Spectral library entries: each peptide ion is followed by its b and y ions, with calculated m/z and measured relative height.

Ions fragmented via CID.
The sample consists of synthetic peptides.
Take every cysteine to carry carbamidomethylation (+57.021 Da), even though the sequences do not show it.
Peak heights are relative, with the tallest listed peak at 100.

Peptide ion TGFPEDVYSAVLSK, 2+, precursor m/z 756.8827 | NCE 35
#1 234.145   1 = y2
#2 306.145   5 = b3
#3 347.229   3 = y3
#4 384.219   1 = y7^2
#5 403.198   1 = b4
#6 446.297   2 = y4
#7 491.266   1 = y9^2
#8 517.334   1 = y5
#9 532.240   1 = b5
#10 604.314   100 = y11^2
#11 604.366   100 = y6
#12 647.267   2 = b6
#13 677.848   22 = y12^2
#14 706.359   1 = y13^2
#15 746.336   3 = b7
#16 767.430   9 = y7
#17 866.498   3 = y8
#18 909.399   2 = b8
#19 981.525   4 = y9
#20 996.431   1 = b9
#21 1067.468   1 = b10
#22 1110.568   3 = y10
#23 1166.536   3 = b11
#24 1207.620   38 = y11
#25 1279.620   2 = b12
#26 1354.689   1 = y12
#27 1366.652   1 = b13
#28 1411.710   1 = y13

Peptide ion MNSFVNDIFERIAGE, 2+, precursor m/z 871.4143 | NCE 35
#1 246.091   1 = b2
#2 276.119   6 = y3
#3 333.123   4 = b3
#4 389.203   6 = y4
#5 411.211   2 = y7^2
#6 480.191   8 = b4
#7 525.267   1 = y9^2
#8 545.304   43 = y5
#9 579.260   9 = b5
#10 582.288   3 = y10^2
#11 631.822   8 = y11^2
#12 674.347   34 = y6
#13 677.316   30 = b11^2
#14 693.302   7 = b6
#15 705.357   13 = y12^2
#16 733.858   47 = b12^2
#17 748.873   21 = y13^2
#18 769.377   62 = b13^2
#19 797.888   90 = b14^2
#20 805.894   9 = y14^2
#21 808.329   12 = b7
#22 821.415   78 = y7
#23 921.413   18 = b8
#24 934.499   32 = y8
#25 1049.526   32 = y9
#26 1068.482   9 = b9
#27 1163.569   84 = y10
#28 1197.525   12 = b10
#29 1262.638   33 = y11
#30 1353.626   19 = b11
#31 1409.706   15 = y12
#32 1466.710   100 = b12
#33 1496.738   15 = y13
#34 1537.747   4 = b13
#35 1594.768   1 = b14
#36 1610.781   2 = y14

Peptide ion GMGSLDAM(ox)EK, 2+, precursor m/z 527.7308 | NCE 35
#1 189.069   14 = b2
#2 246.091   8 = b3
#3 276.155   5 = y2
#4 305.131   2 = y5^2
#5 333.123   11 = b4
#6 361.673   4 = y6^2
#7 405.189   4 = y7^2
#8 423.191   14 = y3
#9 433.700   23 = y8^2
#10 446.207   21 = b5
#11 494.228   18 = y4
#12 499.220   27 = y9^2
#13 561.234   8 = b6
#14 609.255   60 = y5
#15 632.271   5 = b7
#16 722.339   38 = y6
#17 779.306   3 = b8
#18 809.371   17 = y7
#19 866.392   100 = y8
#20 908.349   8 = b9
#21 997.433   1 = y9

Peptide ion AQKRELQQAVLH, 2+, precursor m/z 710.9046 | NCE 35
#1 200.103   1 = b2
#2 269.161   22 = y2
#3 328.198   1 = b3
#4 363.716   1 = b6^2
#5 368.229   5 = y3
#6 427.746   2 = b7^2
#7 439.266   5 = y4
#8 469.259   1 = y8^2
#9 484.299   5 = b4
#10 491.775   4 = b8^2
#11 527.294   12 = b9^2
#12 547.309   1 = y9^2
#13 567.325   8 = y5
#14 576.828   33 = b10^2
#15 611.357   7 = y10^2
#16 613.342   4 = b5
#17 633.370   56 = b11^2
#18 675.386   1 = y11^2
#19 695.383   2 = y6
#20 726.426   8 = b6
#21 808.468   2 = y7
#22 854.484   15 = b7
#23 937.510   3 = y8
#24 982.543   12 = b8
#25 1053.580   17 = b9
#26 1093.611   3 = y9
#27 1152.648   81 = b10
#28 1221.706   1 = y10
#29 1265.732   100 = b11

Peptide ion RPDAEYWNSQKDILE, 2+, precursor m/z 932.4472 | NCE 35
#1 261.145   1 = y2
#2 369.188   12 = b3
#3 374.229   1 = y3
#4 440.225   3 = b4
#5 489.255   1 = y4
#6 516.730   1 = b8^2
#7 560.246   2 = b9^2
#8 569.268   15 = b5
#9 617.350   7 = y5
#10 624.276   1 = b10^2
#11 648.317   1 = y10^2
#12 688.323   7 = b11^2
#13 732.331   24 = b6
#14 745.837   100 = b12^2
#15 748.357   1 = y12^2
#16 802.379   89 = b13^2
#17 832.441   7 = y7
#18 854.397   1 = y14^2
#19 858.921   61 = b14^2
#20 918.410   15 = b7
#21 946.484   2 = y8
#22 1032.453   24 = b8
#23 1119.485   11 = b9
#24 1132.563   5 = y9
#25 1247.544   33 = b10
#26 1295.627   6 = y10
#27 1375.639   7 = b11
#28 1424.669   1 = y11
#29 1490.666   2 = b12
#30 1495.706   10 = y12
#31 1603.750   1 = b13
#32 1610.733   11 = y13
#33 1707.786   1 = y14

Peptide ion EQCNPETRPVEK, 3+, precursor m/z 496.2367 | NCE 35
#1 147.113   1 = y1
#2 188.116   1 = y3^2
#3 258.108   2 = b2
#4 276.155   1 = y2
#5 314.692   1 = y5^2
#6 365.216   6 = y6^2
#7 375.224   1 = y3
#8 429.738   2 = y7^2
#9 472.277   5 = y4
#10 478.264   100 = y8^2
#11 508.217   1 = b8^2
#12 532.182   1 = b4
#13 535.285   39 = y9^2
#14 615.301   54 = y10^2
#15 679.330   1 = y11^2
#16 729.425   1 = y6
#17 758.277   1 = b6
#18 858.468   1 = y7
#19 859.325   1 = b7
#20 955.521   1 = y8
#21 1015.426   1 = b8
#22 1211.547   1 = b10

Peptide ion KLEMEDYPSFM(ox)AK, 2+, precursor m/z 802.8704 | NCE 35
#1 242.186   5 = b2
#2 348.673   2 = y6^2
#3 365.185   13 = y3
#4 371.229   10 = b3
#5 430.205   10 = y7^2
#6 455.205   4 = b7^2
#7 502.269   11 = b4
#8 512.254   15 = y4
#9 547.247   8 = b9^2
#10 552.239   4 = y9^2
#11 599.286   21 = y5
#12 617.760   19 = y10^2
#13 631.312   19 = b5
#14 682.281   4 = y11^2
#15 694.299   28 = b11^2
#16 696.339   100 = y6
#17 729.818   15 = b12^2
#18 738.823   41 = y12^2
#19 746.339   89 = b6
#20 859.402   88 = y7
#21 909.402   46 = b7
#22 974.429   26 = y8
#23 1006.455   4 = b8
#24 1093.487   11 = b9
#25 1103.471   18 = y9
#26 1234.512   19 = y10
#27 1240.555   13 = b10
#28 1363.554   34 = y11
#29 1387.591   15 = b11
#30 1458.628   10 = b12
#31 1476.639   23 = y12

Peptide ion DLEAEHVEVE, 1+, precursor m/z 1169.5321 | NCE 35
#1 358.161   1 = b3
#2 376.171   1 = y3
#3 429.198   1 = b4
#4 475.240   1 = y4
#5 558.241   2 = b5
#6 612.299   8 = y5
#7 695.299   33 = b6
#8 741.341   2 = y6
#9 794.368   63 = b7
#10 812.378   4 = y7
#11 923.411   69 = b8
#12 941.421   2 = y8
#13 1022.479   100 = b9
#14 1054.505   7 = y9

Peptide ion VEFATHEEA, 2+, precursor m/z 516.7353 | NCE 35
#1 219.098   1 = y2
#2 229.118   43 = b2
#3 243.103   1 = y4^2
#4 293.627   1 = y5^2
#5 329.146   1 = y6^2
#6 343.169   1 = b6^2
#7 348.140   2 = y3
#8 376.187   9 = b3
#9 402.680   10 = y7^2
#10 407.690   2 = b7^2
#11 447.224   6 = b4
#12 467.201   2 = y8^2
#13 472.211   68 = b8^2
#14 485.199   5 = y4
#15 548.271   1 = b5
#16 586.247   13 = y5
#17 657.284   19 = y6
#18 685.330   3 = b6
#19 804.352   100 = y7
#20 814.373   4 = b7
#21 933.395   4 = y8
#22 943.416   7 = b8

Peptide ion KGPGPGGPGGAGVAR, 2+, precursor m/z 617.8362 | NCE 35
#1 175.119   1 = y1
#2 186.124   1 = b2
#3 246.156   2 = y2
#4 276.150   1 = b7^2
#5 283.176   1 = b3
#6 294.167   1 = y7^2
#7 324.677   1 = b8^2
#8 340.198   3 = b4
#9 342.693   2 = y8^2
#10 345.224   1 = y3
#11 353.188   1 = b9^2
#12 371.204   2 = y9^2
#13 399.714   1 = y10^2
#14 402.246   4 = y4
#15 417.217   1 = b11^2
#16 437.251   1 = b5
#17 445.728   1 = b12^2
#18 448.241   42 = y11^2
#19 473.283   2 = y5
#20 476.752   19 = y12^2
#21 494.272   2 = b6
#22 495.262   1 = b13^2
#23 525.278   100 = y13^2
#24 530.305   5 = y6
#25 551.294   4 = b7
#26 553.789   65 = y14^2
#27 587.326   3 = y7
#28 648.346   1 = b8
#29 684.379   36 = y8
#30 705.368   2 = b9
#31 741.400   18 = y9
#32 762.389   1 = b10
#33 798.422   10 = y10
#34 833.426   3 = b11
#35 890.448   2 = b12
#36 895.474   29 = y11
#37 952.496   18 = y12
#38 989.516   4 = b13
#39 1049.549   5 = y13
#40 1060.553   8 = b14
#41 1106.570   15 = y14

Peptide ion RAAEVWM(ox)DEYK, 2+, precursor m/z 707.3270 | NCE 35
#1 228.146   1 = b2
#2 264.150   1 = b5^2
#3 299.183   3 = b3
#4 310.176   52 = y2
#5 351.144   1 = y5^2
#6 357.190   1 = b6^2
#7 428.225   21 = b4
#8 439.219   21 = y3
#9 444.184   1 = y6^2
#10 488.221   2 = b8^2
#11 527.294   22 = b5
#12 552.743   4 = b9^2
#13 554.246   11 = y4
#14 558.239   1 = y8^2
#15 629.276   1 = y10^2
#16 634.274   2 = b10^2
#17 701.281   3 = y5
#18 713.373   17 = b6
#19 860.408   18 = b7
#20 887.360   11 = y6
#21 975.435   65 = b8
#22 986.429   12 = y7
#23 1104.478   100 = b9
#24 1115.471   1 = y8
#25 1186.509   2 = y9
#26 1257.546   5 = y10
#27 1267.541   36 = b10